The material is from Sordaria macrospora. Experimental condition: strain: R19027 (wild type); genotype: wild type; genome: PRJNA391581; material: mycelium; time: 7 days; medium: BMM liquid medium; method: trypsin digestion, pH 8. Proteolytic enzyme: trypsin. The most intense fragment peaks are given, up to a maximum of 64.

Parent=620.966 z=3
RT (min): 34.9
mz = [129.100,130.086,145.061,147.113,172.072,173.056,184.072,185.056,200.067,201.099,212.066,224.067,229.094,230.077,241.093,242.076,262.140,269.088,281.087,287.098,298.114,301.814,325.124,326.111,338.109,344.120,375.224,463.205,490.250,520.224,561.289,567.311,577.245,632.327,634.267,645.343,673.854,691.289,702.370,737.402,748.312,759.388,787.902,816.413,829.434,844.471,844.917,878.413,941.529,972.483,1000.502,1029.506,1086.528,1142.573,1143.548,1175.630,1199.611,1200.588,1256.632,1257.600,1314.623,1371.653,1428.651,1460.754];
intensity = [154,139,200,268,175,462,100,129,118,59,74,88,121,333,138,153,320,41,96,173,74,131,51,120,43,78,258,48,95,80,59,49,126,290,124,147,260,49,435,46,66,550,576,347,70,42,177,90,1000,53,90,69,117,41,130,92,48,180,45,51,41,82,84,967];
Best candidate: DGGGGGGGGGGPHPLVAADLDK
Confidence in the match: 0.99
Runners-up: -
PTMs: none | Formula: C77H121N25O29 | Calculated mass: 1859.8762 Da | Intensity explained: 73% | Backbone bonds with an ion: 17 of 21 | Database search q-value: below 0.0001 | Source protein: Isochorismatase-like domain-containing protein (SMACR_02264, A0A8S8ZE93) | Location: 133-154 | Measured neutral mass: 1859.876 Da
Peak labels:
130.086	y1-NH3
145.061	a2
147.113	y1
172.072	internal GGG
173.056	b2
212.066	b3-H2O
229.094	internal GGGG
230.077	b3
262.140	y2
269.088	b4-H2O
287.098	b4
326.111	b5-H2O
344.120	b5
375.224	y3
490.250	y4
561.289	y5
567.311	internal PLVAAD
632.327	y6
645.343	y13++
673.854	y14++
702.370	y15++
759.388	y17++
787.902	y18++
816.413	y19++
844.471	y8
844.917	y20++
941.529	y9
1175.630	y11
1371.653	b18
1460.754	y16